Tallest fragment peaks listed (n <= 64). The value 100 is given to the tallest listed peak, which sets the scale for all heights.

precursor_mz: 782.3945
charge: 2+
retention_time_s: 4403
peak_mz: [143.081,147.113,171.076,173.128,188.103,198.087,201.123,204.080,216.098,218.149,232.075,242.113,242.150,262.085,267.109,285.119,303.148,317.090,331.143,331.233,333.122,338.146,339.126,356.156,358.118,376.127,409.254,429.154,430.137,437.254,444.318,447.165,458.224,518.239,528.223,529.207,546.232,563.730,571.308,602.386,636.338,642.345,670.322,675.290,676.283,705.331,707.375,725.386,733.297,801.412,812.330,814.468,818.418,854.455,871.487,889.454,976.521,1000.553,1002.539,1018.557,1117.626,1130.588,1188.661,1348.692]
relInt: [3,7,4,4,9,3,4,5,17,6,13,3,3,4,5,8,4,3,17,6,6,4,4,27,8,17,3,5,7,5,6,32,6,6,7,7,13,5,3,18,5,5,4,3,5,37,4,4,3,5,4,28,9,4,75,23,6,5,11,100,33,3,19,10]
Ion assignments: 147.113 y1, 188.103 a2, 198.087 b2-18, 201.123 y2-17, 204.080 int(C(+57.02)A-28), 216.098 b2, 218.149 y2, 232.075 int(C(+57.02)A), 262.085 int(TC(+57.02)), 331.143 int(C(+57.02)AV), 331.233 y3, 333.122 int(TC(+57.02)A), 358.118 b3-18, 376.127 b3, 429.154 b4-18, 430.137 b4-17, 444.318 y4, 447.165 b4, 518.239 a5, 528.223 b5-18, 529.207 b5-17, 546.232 b5, 602.386 y6, 675.290 b6-18, 733.297 b7-17, 814.468 y8, 854.455 y9-17, 871.487 y9, 1000.553 y10-18, 1018.557 y10, 1117.626 y11, 1188.661 y12, 1348.692 y13
Possible identities:
1. NTC(+57.02)AVFGPDGTLLAK (prob. 99%)
Elemental formula: C68H110N18O22S | Theoretical neutral mass: 1562.7763 Da | Source protein: Omega-amidase NIT2 (NIT2, Q9NQR4) | Observed mass: 1562.774 Da | Order taken from the database: N1-T2, P8-D9, G10-T11

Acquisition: Organism of origin: Homo sapiens. Recorded for this sample: strain: NB4; material: cells; medium: RPMI-1640; method: label-free nanoLC-MS/MS, Q Exactive, Top10 HCD. Fragmentation type: HCD.